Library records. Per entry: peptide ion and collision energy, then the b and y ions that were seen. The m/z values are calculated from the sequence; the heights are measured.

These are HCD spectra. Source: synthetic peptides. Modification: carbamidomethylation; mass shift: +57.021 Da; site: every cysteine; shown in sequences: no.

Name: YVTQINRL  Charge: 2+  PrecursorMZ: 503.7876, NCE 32
263.139 16 b2
288.203 2 y2
322.198 1 y5^2
364.187 2 b3
372.722 3 y6^2
402.246 14 y3
438.240 1 b7^2
515.330 28 y4
643.389 19 y5
744.436 100 y6
843.505 10 y7

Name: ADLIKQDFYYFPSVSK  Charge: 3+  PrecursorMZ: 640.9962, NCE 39
147.113 8 y1
187.071 10 b2
234.145 40 y2
259.153 7 y5^2
300.155 35 b3
333.213 18 y3
413.239 9 b4
420.245 20 y4
517.298 100 y5
541.334 2 b5
664.366 31 y6
669.393 4 b6
784.420 19 b7
827.430 12 y7
931.488 7 b8
990.493 4 y8
1094.552 3 b9

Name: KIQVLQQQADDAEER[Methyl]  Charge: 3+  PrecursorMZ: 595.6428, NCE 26
189.135 5 y1
242.186 5 b2
291.702 7 b5^2
318.177 13 y2
355.732 18 b6^2
370.245 20 b3
374.659 3 y6^2
410.178 5 y7^2
419.761 25 b7^2
447.220 19 y3
469.313 39 b4
474.207 7 y8^2
483.790 25 b8^2
518.257 27 y4
519.309 18 b9^2
538.236 8 y9^2
576.822 2 b10^2
582.397 55 b5
602.265 8 y10^2
633.284 40 y5
658.807 9 y11^2
669.854 1 b12^2
708.342 4 y12^2
710.456 44 b6
748.311 100 y6
772.371 2 y13^2
819.348 100 y7
838.515 21 b7
947.406 25 y8
966.573 6 b8
1037.610 1 b9
1075.465 7 y9

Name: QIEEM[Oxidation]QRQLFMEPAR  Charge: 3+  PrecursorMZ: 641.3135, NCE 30
175.119 24 y1
242.150 14 b2
343.209 37 y3
466.219 5 b7^2
472.251 22 y4
574.306 15 y9^2
603.292 46 y5
638.335 22 y10^2
711.853 23 y11^2
750.360 56 y6
776.374 35 y12^2
840.895 100 y13^2
863.444 13 y7
897.437 11 y14^2
991.503 10 y8

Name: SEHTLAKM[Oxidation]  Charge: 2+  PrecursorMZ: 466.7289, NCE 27
166.053 47 y1
217.082 14 b2
294.148 12 y2
354.141 26 b3
358.692 100 y6^2
365.185 11 y3
384.206 10 b7^2
455.188 18 b4
478.269 11 y4
568.273 11 b5
579.317 43 y5
639.310 25 b6
716.376 14 y6

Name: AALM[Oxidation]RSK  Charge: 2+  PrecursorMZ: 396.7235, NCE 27
143.081 48 b2
147.113 10 y1
234.145 3 y2
256.166 11 b3
269.144 4 y4^2
323.671 2 b6^2
325.686 100 y5^2
361.205 89 y6^2
390.246 11 y3
537.281 50 y4
559.302 4 b5
646.334 6 b6
650.365 80 y5
721.403 12 y6

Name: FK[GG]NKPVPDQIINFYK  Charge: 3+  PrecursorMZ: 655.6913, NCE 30
147.113 20 y1
310.176 23 y2
316.679 2 b4^2
342.689 1 y5^2
365.206 16 b5^2
390.214 23 b2
414.740 27 b6^2
457.245 13 y3
463.266 6 b7^2
504.257 17 b3
520.780 13 b8^2
569.301 100 y9^2
571.287 33 y4
584.809 25 b9^2
618.835 4 y10^2
632.351 19 b4
641.351 23 b10^2
667.361 6 y11^2
684.372 57 y5
697.893 8 b11^2
729.404 5 b5
731.409 9 y12^2
754.915 9 b12^2
788.430 17 y13^2
797.456 28 y6
828.473 68 b6
909.499 11 y14^2
909.981 9 b14^2
925.514 21 y7
1040.552 27 b8
1137.594 47 y9
1168.611 4 b9
1236.662 2 y10
1333.715 9 y11